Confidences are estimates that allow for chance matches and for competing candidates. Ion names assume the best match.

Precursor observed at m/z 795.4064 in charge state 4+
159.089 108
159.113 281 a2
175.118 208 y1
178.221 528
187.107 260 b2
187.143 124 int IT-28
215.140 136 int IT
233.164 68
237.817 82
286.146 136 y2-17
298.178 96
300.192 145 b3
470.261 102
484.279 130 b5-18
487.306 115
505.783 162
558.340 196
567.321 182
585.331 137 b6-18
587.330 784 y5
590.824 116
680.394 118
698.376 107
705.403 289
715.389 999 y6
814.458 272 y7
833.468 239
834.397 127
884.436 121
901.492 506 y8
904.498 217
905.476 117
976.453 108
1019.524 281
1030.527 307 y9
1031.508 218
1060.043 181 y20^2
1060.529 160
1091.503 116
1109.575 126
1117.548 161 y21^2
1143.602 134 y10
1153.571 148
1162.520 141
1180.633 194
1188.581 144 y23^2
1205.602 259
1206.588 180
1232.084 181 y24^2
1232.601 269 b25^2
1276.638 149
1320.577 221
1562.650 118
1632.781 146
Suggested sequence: SVITTTISAADAAGRFPSSSDLESVQGNIQR 90%
Modified residues: none
Calculated mass: 3177.5902 Da
Precursor error: +2.0 ppm
Share of listed intensity explained: 49%
Bonds covered: 13 of 30
Neutral mass: 3177.596 Da
Residues the ladder does not order: S1-V2, T4-I7, A12-D21, G27-Q30

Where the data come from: The origin of the sample is Pyropia haitanensis. Conditions of this sample: material: thalli; treatment: hydrated (control). Protein cleavage by trypsin. Acquisition: HCD on Orbitrap Fusion Lumos.